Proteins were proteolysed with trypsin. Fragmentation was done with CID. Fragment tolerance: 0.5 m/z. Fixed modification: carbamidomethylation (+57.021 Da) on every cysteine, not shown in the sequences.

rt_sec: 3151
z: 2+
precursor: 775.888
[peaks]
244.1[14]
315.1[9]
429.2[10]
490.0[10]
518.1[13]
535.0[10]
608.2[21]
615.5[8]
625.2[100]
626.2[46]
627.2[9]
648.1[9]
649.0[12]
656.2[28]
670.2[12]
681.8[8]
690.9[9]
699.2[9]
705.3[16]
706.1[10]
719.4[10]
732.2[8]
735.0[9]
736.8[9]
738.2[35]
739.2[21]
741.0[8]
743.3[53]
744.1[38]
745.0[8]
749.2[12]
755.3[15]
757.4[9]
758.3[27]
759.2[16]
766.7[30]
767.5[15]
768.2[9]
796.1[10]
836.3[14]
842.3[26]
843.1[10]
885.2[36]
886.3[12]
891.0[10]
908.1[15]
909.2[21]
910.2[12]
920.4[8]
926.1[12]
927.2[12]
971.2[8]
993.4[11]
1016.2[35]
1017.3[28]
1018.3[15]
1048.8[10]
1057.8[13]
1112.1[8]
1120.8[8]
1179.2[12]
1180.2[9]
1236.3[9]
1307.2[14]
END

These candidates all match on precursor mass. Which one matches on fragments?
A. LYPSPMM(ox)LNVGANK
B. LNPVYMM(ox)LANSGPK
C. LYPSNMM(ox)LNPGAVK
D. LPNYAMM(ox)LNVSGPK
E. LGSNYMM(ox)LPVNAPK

E, that is, LGSNYMM(ox)LPVNAPK.

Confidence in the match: 0.98
Fragment matches: 244.1 is y2 +PK | 315.1 is y3 +A | 429.2 is y4 +N | 625.2 is y6 +PV | 738.2 is y7 +L | 885.2 is y8 +M(ox) | 1016.2 is y9 +M | 1179.2 is y10 +Y | 719.4 is y13²⁺ +GSN | 535.0 is b5 | 926.1 is b8 +MM(ox)L | 1236.3 is b11 +PVN | 1307.2 is b12 +A | 608.2 is y6-NH3 | 518.1 is b5-NH3 | 648.1 is b6-H2O | 649.0 is b6-NH3 | 796.1 is b7-NH3 | 908.1 is b8-H2O | 909.2 is b8-NH3 | 766.7 is precursor-H2O²⁺ | 626.2 is y6 iso1 | 739.2 is y7 iso1 | 886.3 is y8 iso1 | 910.2 is b8-NH3 iso1 | 1017.3 is y9 iso1 | 1180.2 is y10 iso1